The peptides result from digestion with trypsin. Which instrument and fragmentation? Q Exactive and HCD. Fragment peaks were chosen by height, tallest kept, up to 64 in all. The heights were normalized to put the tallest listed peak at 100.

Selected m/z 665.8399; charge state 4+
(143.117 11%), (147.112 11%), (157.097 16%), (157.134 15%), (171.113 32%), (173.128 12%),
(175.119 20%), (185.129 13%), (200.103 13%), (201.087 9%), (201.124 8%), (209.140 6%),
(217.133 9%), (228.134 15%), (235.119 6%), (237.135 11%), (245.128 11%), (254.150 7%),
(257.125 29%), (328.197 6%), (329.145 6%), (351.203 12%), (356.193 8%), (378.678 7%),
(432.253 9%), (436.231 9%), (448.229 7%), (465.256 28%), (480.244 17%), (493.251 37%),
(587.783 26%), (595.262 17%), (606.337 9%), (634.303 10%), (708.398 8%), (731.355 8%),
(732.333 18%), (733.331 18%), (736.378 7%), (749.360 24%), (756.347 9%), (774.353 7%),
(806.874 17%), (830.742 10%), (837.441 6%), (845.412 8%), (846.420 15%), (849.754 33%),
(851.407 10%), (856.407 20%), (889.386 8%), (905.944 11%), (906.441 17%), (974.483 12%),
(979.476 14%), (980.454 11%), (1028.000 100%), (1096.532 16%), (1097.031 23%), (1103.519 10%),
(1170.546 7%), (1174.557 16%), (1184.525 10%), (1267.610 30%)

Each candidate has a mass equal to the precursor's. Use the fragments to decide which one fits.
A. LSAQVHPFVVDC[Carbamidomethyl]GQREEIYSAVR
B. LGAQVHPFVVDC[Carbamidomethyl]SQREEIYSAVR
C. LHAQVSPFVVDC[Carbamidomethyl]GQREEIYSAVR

B

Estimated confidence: 99%
Ions assigned:
143.12: a2
171.11: b2
175.12: y1
257.13: GAQ internal
328.20: y3-NH3
356.19: GAQV internal
432.25: y4
436.23: AQVH internal
606.34: b6
708.40: y6
731.36: y18^3
749.36: y12^2
806.87: y13^2
830.74: y21^3
837.44: y7
849.75: y22^3
856.41: y14^2
905.94: y15^2
906.44: y15^2 M+1
979.48: y16^2
1028.00: y17^2
1096.53: y18^2
1097.03: y18^2 M+1